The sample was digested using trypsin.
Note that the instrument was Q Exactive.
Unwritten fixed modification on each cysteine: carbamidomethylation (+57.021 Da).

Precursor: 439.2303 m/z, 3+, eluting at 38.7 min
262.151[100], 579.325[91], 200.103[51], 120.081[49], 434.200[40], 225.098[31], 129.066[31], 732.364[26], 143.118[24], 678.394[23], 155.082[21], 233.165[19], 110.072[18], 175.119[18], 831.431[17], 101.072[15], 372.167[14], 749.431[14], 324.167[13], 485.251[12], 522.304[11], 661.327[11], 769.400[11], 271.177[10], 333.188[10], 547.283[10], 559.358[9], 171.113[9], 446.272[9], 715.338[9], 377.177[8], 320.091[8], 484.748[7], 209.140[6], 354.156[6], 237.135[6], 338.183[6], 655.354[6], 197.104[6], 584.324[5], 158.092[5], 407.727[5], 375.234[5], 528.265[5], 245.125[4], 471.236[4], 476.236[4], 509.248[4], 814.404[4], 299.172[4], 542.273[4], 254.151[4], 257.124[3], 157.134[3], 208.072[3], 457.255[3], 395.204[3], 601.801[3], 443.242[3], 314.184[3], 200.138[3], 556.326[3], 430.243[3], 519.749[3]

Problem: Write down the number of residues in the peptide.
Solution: It has 12 residues.

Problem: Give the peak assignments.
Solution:
* 175.119 = y1 +R
* 262.151 = y2 +S
* 377.177 = y3 +D
* 434.200 = y4 +G
* 547.283 = y5 +L
* 661.327 = y6 +N
* 732.364 = y7 +A
* 831.431 = y8 +V
* 484.748 = y9^2+ +H
* 528.265 = y10^2+ +S
* 601.801 = y11^2+ +F
* 485.251 = b4
* 584.324 = b5 +V
* 655.354 = b6 +A
* 769.400 = b7 +N
* 158.092 = y1-NH3
* 245.125 = y2-NH3
* 715.338 = y7-NH3
* 814.404 = y8-NH3
* 476.236 = y9-NH3^2+
* 519.749 = y10-NH3^2+
* 233.165 = a2
* 457.255 = a4
* 556.326 = a5
* 143.118 = int VA-CO
* 171.113 = int VA
* 197.104 = int SH-CO
* 209.140 = int HV-CO
* 225.098 = int SH
* 237.135 = int HV
* 324.167 = int SHV
* 354.156 = int FSH-H2O
* 372.167 = int FSH
* 395.204 = int SHVA
* 471.236 = int FSHV
* 110.072 = Imm-H
* 120.081 = Imm-F

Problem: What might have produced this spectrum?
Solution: LFSHVANLGDSR, secure, 99%
Apparently also in the isolation window: GAAVGFTVR (2+, m/z 439.25): b2 129.066, b3 200.103, b4 299.172, y3 375.234, y4 522.304, y5 579.325, y6 678.394, y7 749.431